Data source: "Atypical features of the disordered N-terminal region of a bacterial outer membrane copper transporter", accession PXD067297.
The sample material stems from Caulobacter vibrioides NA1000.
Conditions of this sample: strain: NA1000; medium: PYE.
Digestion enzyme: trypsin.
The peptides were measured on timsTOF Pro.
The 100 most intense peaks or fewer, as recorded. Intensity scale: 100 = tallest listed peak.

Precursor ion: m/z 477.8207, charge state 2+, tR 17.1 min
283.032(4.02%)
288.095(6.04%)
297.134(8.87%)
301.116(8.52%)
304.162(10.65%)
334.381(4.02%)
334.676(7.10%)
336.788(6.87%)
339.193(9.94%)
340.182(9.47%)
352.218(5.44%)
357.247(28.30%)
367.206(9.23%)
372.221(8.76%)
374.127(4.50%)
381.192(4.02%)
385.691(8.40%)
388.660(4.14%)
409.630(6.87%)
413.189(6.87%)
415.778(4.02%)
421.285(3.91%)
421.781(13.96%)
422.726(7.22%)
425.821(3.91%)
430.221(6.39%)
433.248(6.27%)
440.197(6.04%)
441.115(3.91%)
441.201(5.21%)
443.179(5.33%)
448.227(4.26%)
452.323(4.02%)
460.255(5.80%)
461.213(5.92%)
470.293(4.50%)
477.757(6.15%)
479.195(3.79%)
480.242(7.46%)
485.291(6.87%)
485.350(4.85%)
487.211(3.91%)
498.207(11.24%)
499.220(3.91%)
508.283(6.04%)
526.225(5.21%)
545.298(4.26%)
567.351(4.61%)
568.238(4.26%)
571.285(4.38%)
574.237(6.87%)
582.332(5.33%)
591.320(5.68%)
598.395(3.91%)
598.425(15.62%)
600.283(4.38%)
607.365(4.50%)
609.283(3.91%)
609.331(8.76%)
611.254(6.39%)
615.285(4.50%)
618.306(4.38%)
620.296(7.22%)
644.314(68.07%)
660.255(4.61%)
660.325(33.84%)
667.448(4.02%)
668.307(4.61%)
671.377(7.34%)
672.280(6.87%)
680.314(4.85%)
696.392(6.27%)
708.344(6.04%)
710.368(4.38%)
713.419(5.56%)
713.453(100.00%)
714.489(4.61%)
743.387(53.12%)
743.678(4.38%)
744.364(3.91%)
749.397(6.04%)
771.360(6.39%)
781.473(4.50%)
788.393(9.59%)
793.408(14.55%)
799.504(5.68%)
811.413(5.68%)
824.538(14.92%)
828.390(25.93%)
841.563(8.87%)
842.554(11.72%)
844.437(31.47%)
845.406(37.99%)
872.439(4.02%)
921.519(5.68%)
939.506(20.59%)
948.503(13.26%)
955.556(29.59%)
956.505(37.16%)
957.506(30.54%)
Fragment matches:
b3-NH3 340.182
y3 357.247
y7++ 421.285
b4 470.293
y4 485.350
b5 598.395
y5 598.425
y6 713.453
y7-NH3 824.538
y7 841.563
Proposed peptide: IKDLKPIK, strong
Modified residues: none
Precursor error: -0.5 ppm
Cleavages seen: 5 of 7
Organism: Caulobacter vibrioides
Precursor neutral mass: 953.627 Da
Order not shown by the fragments: P6-K8